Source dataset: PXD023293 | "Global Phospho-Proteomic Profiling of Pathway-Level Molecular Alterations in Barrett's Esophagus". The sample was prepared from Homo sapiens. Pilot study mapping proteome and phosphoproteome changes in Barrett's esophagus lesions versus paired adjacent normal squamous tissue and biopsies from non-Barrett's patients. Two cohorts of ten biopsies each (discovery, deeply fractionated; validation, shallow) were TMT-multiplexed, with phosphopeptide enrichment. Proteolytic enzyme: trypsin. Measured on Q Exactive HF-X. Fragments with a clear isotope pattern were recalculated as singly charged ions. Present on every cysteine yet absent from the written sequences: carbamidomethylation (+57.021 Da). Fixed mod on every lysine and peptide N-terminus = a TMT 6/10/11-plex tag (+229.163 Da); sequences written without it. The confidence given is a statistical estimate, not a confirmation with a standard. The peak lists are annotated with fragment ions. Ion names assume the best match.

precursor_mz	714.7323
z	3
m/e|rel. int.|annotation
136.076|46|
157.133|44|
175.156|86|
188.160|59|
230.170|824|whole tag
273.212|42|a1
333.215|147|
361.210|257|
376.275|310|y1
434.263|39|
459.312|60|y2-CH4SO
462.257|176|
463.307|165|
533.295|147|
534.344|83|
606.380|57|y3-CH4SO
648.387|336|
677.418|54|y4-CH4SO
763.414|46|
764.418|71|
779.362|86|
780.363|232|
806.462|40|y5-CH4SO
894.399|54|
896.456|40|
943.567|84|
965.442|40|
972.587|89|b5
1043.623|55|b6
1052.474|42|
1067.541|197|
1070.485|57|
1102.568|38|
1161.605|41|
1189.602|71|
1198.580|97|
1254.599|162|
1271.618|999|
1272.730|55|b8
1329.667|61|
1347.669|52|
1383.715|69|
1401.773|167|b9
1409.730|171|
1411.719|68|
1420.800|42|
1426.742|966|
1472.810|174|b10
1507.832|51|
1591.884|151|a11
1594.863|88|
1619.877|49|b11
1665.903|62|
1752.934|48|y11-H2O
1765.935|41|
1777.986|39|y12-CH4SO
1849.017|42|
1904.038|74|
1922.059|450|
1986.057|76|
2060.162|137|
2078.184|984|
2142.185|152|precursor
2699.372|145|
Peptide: AANKEATQEAFM(+15.99)K, 0.90
Mods: oxidation on M12
Molecular formula: C85[13C]12H159N20[15N]3O28S
Theoretical neutral mass: 2141.1759 Da
Error: -0.4 ppm
Explained intensity: 24%
Cleavages seen: 7 of 12
Protein's organism: Homo sapiens
Order taken from the database: A1-E5, T7-Q8